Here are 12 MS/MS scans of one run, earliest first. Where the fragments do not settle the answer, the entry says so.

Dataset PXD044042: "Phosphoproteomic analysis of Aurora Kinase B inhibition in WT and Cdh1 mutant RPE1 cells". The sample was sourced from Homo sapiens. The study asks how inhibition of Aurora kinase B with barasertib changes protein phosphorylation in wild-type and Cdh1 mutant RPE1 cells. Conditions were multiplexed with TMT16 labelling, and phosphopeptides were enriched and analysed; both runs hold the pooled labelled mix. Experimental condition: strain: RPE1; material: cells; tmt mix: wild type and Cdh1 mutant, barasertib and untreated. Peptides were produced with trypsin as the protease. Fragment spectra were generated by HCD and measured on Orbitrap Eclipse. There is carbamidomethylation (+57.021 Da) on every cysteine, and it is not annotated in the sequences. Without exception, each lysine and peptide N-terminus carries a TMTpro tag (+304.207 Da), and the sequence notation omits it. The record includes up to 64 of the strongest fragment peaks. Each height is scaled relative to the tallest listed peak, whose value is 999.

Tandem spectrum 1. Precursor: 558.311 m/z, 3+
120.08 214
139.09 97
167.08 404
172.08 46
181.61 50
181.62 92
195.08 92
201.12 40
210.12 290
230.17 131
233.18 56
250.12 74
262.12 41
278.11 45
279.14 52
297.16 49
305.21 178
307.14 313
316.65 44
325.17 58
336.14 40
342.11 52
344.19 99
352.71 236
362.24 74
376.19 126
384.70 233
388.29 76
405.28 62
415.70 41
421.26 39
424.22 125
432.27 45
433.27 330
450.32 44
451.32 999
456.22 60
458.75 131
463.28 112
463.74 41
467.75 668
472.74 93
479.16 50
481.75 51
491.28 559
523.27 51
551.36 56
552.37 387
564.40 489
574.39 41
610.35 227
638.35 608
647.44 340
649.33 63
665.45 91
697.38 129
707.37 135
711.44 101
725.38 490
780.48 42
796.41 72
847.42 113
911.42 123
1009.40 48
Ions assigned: no ion series assigned
Interpretation: none found

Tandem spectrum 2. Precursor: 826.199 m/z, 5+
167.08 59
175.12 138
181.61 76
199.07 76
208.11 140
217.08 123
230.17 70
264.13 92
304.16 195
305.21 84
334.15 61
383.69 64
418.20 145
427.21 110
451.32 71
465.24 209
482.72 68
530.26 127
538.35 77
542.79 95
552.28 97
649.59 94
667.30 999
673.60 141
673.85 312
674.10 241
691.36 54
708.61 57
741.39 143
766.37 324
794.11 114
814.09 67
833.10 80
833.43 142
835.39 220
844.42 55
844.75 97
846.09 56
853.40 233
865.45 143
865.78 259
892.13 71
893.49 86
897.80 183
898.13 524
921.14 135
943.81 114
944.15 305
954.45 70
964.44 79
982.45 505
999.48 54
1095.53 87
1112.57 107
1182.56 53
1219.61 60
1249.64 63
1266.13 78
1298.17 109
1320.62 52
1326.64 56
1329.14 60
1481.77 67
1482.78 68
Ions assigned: 175.12 = y1 +R, 833.43 = y6, 465.24 = b1 +C, 552.28 = b2 +S, 667.30 = b3 +D, 766.37 = b4 +V, 853.40 = b5 +S, 982.45 = b6 +E, 1095.53 = b7 +L, 1182.56 = b8 +S, 835.39 = b5-H2O, 964.44 = b6-H2O, 954.45 = a6, 305.21 = whole tag
Interpretation: CSDVSELSSS[Phospho]PPGPYHQEPYVCKPEERFR isolated at M+1
Probability correct: 65%
Alternative assignments: CSDVSELSS[Phospho]SPPGPYHQEPYVCKPEERFR isolated at M+1 (15%)
Localization is not certain.

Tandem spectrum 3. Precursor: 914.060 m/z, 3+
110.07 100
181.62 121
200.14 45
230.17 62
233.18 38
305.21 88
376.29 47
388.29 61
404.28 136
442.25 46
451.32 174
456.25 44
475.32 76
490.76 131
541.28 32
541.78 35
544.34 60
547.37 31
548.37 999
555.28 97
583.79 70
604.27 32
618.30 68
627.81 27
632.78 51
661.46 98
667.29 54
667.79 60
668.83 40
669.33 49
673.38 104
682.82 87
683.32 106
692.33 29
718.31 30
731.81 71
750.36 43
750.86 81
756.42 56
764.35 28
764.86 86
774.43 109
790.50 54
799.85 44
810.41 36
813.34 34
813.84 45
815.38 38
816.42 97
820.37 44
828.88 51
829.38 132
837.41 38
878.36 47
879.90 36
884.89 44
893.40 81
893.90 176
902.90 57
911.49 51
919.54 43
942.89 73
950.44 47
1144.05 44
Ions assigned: 451.32 = y1 +K, 548.37 = y2 +P, 661.46 = y3 +L, 790.50 = y4 +E, 919.54 = y5 +E, 404.28 = b1 +V, 475.32 = b2 +A, 544.34 = b3-H3PO4, 673.38 = b4-H3PO4, 774.43 = b5-H3PO4, 911.49 = b6-H3PO4, 456.25 = b6-H3PO4^2, 604.27 = b8-H3PO4^2, 632.78 = b9-H3PO4^2, 376.29 = a1, 110.07 = Imm-H, 305.21 = whole tag
Interpretation: VAS[Phospho]ETHS[Phospho]EGS[Phospho]EYEELPK
Probability correct: 60%
Alternative assignments: VAS[Phospho]ETHS[Phospho]EGSEY[Phospho]EELPK (30%)
Localization is not certain.

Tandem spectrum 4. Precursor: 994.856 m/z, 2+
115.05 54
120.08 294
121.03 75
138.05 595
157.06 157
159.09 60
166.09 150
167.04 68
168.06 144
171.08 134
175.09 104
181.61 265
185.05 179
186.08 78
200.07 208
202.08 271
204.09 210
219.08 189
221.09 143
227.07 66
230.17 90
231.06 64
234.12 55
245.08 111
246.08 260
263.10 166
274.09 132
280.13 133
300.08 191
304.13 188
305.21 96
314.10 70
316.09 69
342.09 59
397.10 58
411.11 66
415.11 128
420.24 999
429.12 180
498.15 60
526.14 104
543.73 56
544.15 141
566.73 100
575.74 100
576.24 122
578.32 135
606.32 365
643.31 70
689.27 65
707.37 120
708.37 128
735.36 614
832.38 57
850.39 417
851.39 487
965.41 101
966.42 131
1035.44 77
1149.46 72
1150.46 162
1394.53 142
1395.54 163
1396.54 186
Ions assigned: 166.09 = y1 +F, 280.13 = y2 +N, 420.24 = b1 +D, 606.32 = b2 +W, 735.36 = b3 +E, 850.39 = b4 +D, 965.41 = b5 +D, 263.10 = y2-NH3, 832.38 = b4-H2O, 1149.46 = b7-H3PO4, 578.32 = a2, 707.37 = a3, 120.08 = Imm-F, 159.09 = Imm-W, 305.21 = whole tag
Interpretation: DWEDDS[Phospho]DEDMSNF
Probability correct: 65%
Alternative assignments: DWEDDSDEDMS[Phospho]NF (35%)
Localization is not certain.

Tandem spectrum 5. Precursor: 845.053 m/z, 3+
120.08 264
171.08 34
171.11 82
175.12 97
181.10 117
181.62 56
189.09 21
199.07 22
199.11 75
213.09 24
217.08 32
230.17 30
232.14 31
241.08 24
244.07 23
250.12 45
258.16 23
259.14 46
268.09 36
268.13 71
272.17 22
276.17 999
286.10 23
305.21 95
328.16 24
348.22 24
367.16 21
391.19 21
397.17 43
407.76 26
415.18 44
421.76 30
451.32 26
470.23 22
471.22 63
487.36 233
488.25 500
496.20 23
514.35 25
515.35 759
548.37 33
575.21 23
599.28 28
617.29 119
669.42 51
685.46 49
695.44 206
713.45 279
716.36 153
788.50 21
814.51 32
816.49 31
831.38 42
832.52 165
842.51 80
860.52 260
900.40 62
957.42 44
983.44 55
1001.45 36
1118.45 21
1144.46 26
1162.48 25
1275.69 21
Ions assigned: 175.12 = y1 +R, 276.17 = y2 +T, 391.19 = y3 +D, 488.25 = y4 +P, 617.29 = y5 +E, 716.36 = y6 +V, 831.38 = y7 +D, 515.35 = b2 +PL, 713.45 = b4 +PT, 860.52 = b5 +F, 258.16 = y2-H2O, 259.14 = y2-NH3, 470.23 = y4-H2O, 471.22 = y4-NH3, 599.28 = y5-H2O, 900.40 = y8-H3PO4, 1001.45 = y9-H3PO4, 695.44 = b4-H2O, 842.51 = b5-H2O, 487.36 = a2, 685.46 = a4, 832.52 = a5, 171.08 = int. TS-H2O, 171.11 = int. PT-CO, 181.10 = int. PT-H2O, 189.09 = int. TS, 199.07 = int. SE-H2O, 199.11 = int. PT, 213.09 = int. PD, 217.08 = int. SE, 415.18 = int. PTSE, 575.21 = int. PTSEC, 120.08 = Imm-F, 305.21 = whole tag
Interpretation: PLPTFPTSECTS[Phospho]DVEPDTR
Probability correct: 70%
Alternative assignments: PLPTFPTS[Phospho]ECTSDVEPDTR (10%); PLPTFPT[Phospho]SECTSDVEPDTR (10%); PLPTFPTSECT[Phospho]SDVEPDTR (5%)
Localization is not certain.

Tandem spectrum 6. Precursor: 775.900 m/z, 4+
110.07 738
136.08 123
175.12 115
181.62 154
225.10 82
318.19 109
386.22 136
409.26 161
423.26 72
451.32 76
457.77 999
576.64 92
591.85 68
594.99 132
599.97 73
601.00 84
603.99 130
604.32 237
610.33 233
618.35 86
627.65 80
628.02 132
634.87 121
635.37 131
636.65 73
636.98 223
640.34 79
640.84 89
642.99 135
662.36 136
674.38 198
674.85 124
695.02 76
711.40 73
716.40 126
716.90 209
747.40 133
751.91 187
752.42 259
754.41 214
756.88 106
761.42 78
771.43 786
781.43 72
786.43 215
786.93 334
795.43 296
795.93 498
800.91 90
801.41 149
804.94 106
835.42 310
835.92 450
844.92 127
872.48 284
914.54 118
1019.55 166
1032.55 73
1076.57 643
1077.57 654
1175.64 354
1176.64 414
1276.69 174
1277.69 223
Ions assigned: 175.12 = y1 +R, 674.38 = y6, 771.43 = y7 +P, 386.22 = y7^2, 872.48 = y8 +T, 1019.55 = y9 +F, 1076.57 = y10 +G, 1175.64 = y11 +V, 1276.69 = y12 +T, 635.37 = b3 +SSR, 318.19 = b3^2, 423.26 = b5^2 +PI, 640.34 = b9^2, 800.91 = b12^2 +SYA, 754.41 = y7-NH3, 618.35 = b3-NH3, 914.54 = b6-H3PO4, 457.77 = b6-H3PO4^2, 634.87 = b10-H3PO4^2, 674.85 = b10-H2O^2, 716.40 = b11-H3PO4^2, 751.91 = b12-H3PO4^2, 795.43 = b13-H3PO4^2, 835.42 = b13-H2O^2, 225.10 = int. SH, 110.07 = Imm-H, 136.08 = Imm-Y, 640.84 = b9^2 isotope, 716.90 = b11-H3PO4^2 isotope, 752.42 = b12-H3PO4^2 isotope, 795.93 = b13-H3PO4^2 isotope, 801.41 = b12^2 isotope, 835.92 = b13-H2O^2 isotope, 1077.57 = y10 isotope, 1176.64 = y11 isotope, 1277.69 = y12 isotope
Interpretation: SSRPIS[Phospho]PGLSYASHTVGFTPPTSLTR
Probability correct: 99%
Alternative assignments: -
Matched intensity: 73%
Backbone bonds with an ion: 12 of 25

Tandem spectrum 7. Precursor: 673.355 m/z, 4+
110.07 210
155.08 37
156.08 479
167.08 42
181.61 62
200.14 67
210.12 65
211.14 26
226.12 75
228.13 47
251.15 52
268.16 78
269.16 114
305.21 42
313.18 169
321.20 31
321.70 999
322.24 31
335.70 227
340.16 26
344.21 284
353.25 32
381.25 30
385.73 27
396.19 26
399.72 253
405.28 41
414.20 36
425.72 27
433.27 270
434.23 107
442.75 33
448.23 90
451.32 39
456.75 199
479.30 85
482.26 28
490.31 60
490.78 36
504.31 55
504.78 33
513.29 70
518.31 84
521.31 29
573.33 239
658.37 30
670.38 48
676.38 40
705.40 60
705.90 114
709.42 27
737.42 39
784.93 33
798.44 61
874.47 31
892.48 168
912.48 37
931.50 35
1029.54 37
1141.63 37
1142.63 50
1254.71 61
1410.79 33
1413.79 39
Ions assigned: 156.08 = y1 +H, 269.16 = y2 +L, 479.30 = y4 +PL, 892.48 = y8, 1029.54 = y9 +H, 1142.63 = y10 +L, 705.40 = y13^2 +PGL, 433.27 = b1 +Q, 504.31 = b2 +A, 251.15 = y2-H2O, 874.47 = y8-H2O, 573.33 = b3-H3PO4, 670.38 = b4-H3PO4, 798.44 = b5-H3PO4, 912.48 = b6-H3PO4, 405.28 = a1, 268.16 = int. PGL, 340.16 = int. PQN, 381.25 = int. PGLL, 414.20 = int. PQTS, 518.31 = int. PGLLH, 110.07 = Imm-H, 305.21 = whole tag
Interpretation: QAS[Phospho]PQNLGTPGLLHPQTSPLLH
Probability correct: 99%
Alternative assignments: -
Matched intensity: 38%
Backbone bonds with an ion: 9 of 21

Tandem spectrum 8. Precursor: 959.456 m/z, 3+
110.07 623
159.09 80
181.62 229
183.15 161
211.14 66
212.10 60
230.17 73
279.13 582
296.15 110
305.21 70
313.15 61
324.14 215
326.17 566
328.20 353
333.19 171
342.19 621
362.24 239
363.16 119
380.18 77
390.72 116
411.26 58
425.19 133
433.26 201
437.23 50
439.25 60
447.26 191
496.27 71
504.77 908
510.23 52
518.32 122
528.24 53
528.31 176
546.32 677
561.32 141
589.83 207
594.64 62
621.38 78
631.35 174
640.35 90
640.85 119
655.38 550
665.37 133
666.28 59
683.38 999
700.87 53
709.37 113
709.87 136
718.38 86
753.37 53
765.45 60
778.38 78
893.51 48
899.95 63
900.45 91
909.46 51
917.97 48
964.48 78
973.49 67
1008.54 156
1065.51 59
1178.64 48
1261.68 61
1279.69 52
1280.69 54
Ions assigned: 279.13 = y2 +PY, 380.18 = y3 +T, 362.24 = b1 +G, 546.32 = b3 +PS, 683.38 = b4 +H, 342.19 = b4^2, 390.72 = b5^2 +P, 893.51 = b6 +L, 447.26 = b6^2, 1008.54 = b7 +D, 504.77 = b7^2, 561.32 = b8^2 +L, 1178.64 = b9 +G, 589.83 = b9^2, 1279.69 = b10 +T, 640.35 = b10^2, 528.31 = b3-H2O, 665.37 = b4-H2O, 333.19 = b4-H2O^2, 1261.68 = b10-H2O, 631.35 = b10-H2O^2, 718.38 = b12-H3PO4^2, 917.97 = b16-H3PO4^2, 518.32 = a3, 655.38 = a4, 183.15 = int. PL-CO, 211.14 = int. PL, 212.10 = int. PN, 296.15 = int. HW-CO, 313.15 = int. PNT, 324.14 = int. HW, 326.17 = int. PLD, 425.19 = int. HWT, 437.23 = int. IHW, 439.25 = int. PLDL, 496.27 = int. PLDLG, 528.24 = int. PNTSQ, 110.07 = Imm-H, 159.09 = Imm-W, 305.21 = whole tag, 640.85 = b10^2 isotope, 1280.69 = b10 isotope
Interpretation: GPSHPLDLGTSS[Phospho]PNTSQIHWTPY
Probability correct: 65%
Alternative assignments: GPSHPLDLGTS[Phospho]SPNTSQIHWTPY (15%); GPSHPLDLGTSSPNTS[Phospho]QIHWTPY (10%)
Localization is not certain.

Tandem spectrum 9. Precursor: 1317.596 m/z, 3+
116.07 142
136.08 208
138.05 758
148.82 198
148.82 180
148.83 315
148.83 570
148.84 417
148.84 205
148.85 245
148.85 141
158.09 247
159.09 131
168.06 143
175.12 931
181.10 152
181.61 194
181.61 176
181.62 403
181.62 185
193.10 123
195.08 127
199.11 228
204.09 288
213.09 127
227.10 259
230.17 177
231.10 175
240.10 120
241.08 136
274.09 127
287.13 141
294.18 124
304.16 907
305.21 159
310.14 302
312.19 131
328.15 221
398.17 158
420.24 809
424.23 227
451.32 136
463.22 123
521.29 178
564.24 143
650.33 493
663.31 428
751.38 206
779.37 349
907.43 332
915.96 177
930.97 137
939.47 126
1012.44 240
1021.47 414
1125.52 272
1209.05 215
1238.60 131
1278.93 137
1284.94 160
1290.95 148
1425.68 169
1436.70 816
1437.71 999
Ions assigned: 175.12 = y1 +R, 304.16 = y2 +E, 564.24 = y4 +ME, 663.31 = y5 +V, 1012.44 = y8 +GYE, 1125.52 = y9 +L, 1238.60 = y10 +I, 1436.70 = y12 +PT, 939.47 = y16^2, 420.24 = b1 +D, 521.29 = b2 +T, 650.33 = b3 +E, 779.37 = b4 +E, 907.43 = b5 +Q, 1021.47 = b6 +N, 158.09 = y1-NH3, 287.13 = y2-NH3, 751.38 = a4, 181.10 = int. TP-H2O, 199.11 = int. TP, 213.09 = int. TE-H2O, 227.10 = int. PE, 231.10 = int. TE, 294.18 = int. PTI-H2O, 312.19 = int. PTI, 463.22 = int. LGYE, 136.08 = Imm-Y, 159.09 = Imm-W, 305.21 = whole tag, 1437.71 = y12 isotope
Interpretation: DTEEQNPET[Phospho]VNWEDRPSTPTILGYEVMEER isolated at M+2
Probability correct: 60%
Alternative assignments: DTEEQNPET[Phospho]VN[Deamidated]WEDRPSTPTILGYEVMEER isolated at M+1 (25%); DTEEQNPETVNWEDRPST[Phospho]PTILGYEVMEER isolated at M+2 (10%)

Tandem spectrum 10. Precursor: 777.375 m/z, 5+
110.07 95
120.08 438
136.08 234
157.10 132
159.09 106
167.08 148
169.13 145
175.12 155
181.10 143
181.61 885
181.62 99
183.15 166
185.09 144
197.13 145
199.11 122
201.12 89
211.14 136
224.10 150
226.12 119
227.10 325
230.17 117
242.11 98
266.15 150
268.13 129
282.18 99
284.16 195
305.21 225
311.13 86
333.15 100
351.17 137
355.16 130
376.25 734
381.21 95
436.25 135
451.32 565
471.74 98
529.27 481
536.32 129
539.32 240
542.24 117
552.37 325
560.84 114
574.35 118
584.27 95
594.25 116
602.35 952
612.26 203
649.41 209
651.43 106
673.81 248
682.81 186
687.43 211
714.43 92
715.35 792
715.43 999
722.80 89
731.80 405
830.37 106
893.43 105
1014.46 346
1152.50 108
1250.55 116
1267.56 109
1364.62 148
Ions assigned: 175.12 = y1 +R, 529.27 = y4 +PQE, 715.35 = y5 +W, 830.37 = y6 +D, 1014.46 = y8 +PS, 731.80 = y12^2, 376.25 = b1 +A, 602.35 = b3 +PE, 715.43 = b4 +L, 542.24 = y9-H3PO4^2, 1267.56 = y11-H3PO4, 1364.62 = y12-H3PO4, 682.81 = y12-H3PO4^2, 722.80 = y12-H2O^2, 574.35 = a3, 687.43 = a4, 157.10 = int. PS-CO, 167.08 = int. PS-H2O, 169.13 = int. PV-CO, 181.10 = int. PT-H2O, 183.15 = int. LP-CO, 185.09 = int. PS, 197.13 = int. PV, 199.11 = int. PT, 211.14 = int. LP, 224.10 = int. PSG-H2O, 226.12 = int. PQ, 227.10 = int. PE, 242.11 = int. PSG, 266.15 = int. SPV-H2O, 282.18 = int. PLA, 284.16 = int. SPV, 355.16 = int. PQE, 381.21 = int. PSPV, 120.08 = Imm-F, 159.09 = Imm-W, 305.21 = whole tag
Interpretation: APELPSGSGPEPLAPSPVSPTFPPSS[Phospho]PSDWPQER isolated at M+1
Probability correct: 85%
Alternative assignments: -
Matched intensity: 65%
Backbone bonds with an ion: 9 of 33

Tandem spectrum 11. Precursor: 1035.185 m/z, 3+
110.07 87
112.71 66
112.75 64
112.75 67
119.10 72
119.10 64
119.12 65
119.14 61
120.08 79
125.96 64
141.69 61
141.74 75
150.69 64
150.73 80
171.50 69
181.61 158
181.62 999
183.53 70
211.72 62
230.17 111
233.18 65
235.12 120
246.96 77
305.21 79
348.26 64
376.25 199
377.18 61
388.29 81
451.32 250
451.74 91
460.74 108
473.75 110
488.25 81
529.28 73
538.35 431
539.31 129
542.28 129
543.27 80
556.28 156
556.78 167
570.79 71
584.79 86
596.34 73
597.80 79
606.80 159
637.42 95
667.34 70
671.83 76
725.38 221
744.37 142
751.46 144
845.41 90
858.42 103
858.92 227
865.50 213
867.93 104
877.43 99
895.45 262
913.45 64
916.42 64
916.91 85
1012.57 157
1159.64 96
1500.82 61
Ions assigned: 451.32 = y1 +K, 538.35 = y2 +S, 637.42 = y3 +V, 751.46 = y4 +N, 865.50 = y5 +N, 1012.57 = y6 +F, 1159.64 = y7 +F, 1500.82 = y10 +LDL, 376.25 = b1 +A, 539.31 = b2 +Y, 596.34 = b3 +G, 725.38 = b4 +E, 913.45 = b6 +TS, 916.42 = b13^2, 895.45 = b6-H2O, 348.26 = a1, 110.07 = Imm-H, 120.08 = Imm-F, 305.21 = whole tag, 916.91 = b13^2 isotope
Interpretation: AYGETSPHT[Phospho]FQLDLFFNNVSK
Probability correct: 55%
Alternative assignments: AYGETS[Phospho]PHTFQLDLFFNNVSK (40%); AYGET[Phospho]SPHTFQLDLFFNNVSK (5%)
Localization is not certain.

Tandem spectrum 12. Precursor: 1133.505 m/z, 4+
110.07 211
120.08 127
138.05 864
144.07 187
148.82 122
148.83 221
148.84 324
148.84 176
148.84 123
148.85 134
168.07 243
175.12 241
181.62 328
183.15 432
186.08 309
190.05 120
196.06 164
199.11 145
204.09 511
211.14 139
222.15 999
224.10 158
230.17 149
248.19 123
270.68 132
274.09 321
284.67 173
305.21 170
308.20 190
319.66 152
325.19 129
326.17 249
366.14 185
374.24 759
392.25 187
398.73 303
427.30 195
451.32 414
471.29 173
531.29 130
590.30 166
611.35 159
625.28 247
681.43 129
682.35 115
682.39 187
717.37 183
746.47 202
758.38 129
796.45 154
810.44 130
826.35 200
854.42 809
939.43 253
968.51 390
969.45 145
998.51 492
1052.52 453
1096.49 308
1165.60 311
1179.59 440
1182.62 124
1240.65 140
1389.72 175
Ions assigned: 175.12 = y1 +R, 531.29 = y4 +NLE, 717.37 = y5 +W, 854.42 = y6 +H, 969.45 = y7 +D, 1179.59 = y9 +PI, 590.30 = y9^2, 1389.72 = y11 +PI, 1096.49 = b7, 471.29 = b2-H3PO4, 681.43 = b4-H3PO4, 796.45 = b5-H3PO4, 998.51 = b7-H3PO4, 308.20 = int. PPL, 326.17 = int. PLD, 625.28 = int. PPLDSD, 110.07 = Imm-H, 305.21 = whole tag
Interpretation: S[Phospho]PPLDSDPPIPIDDCCWHM[Oxidation]EPLS[Phospho]PIPIDHWNLER isolated at M+2
Probability correct: 85%
Alternative assignments: -
Matched intensity: 28%
Backbone bonds with an ion: 8 of 33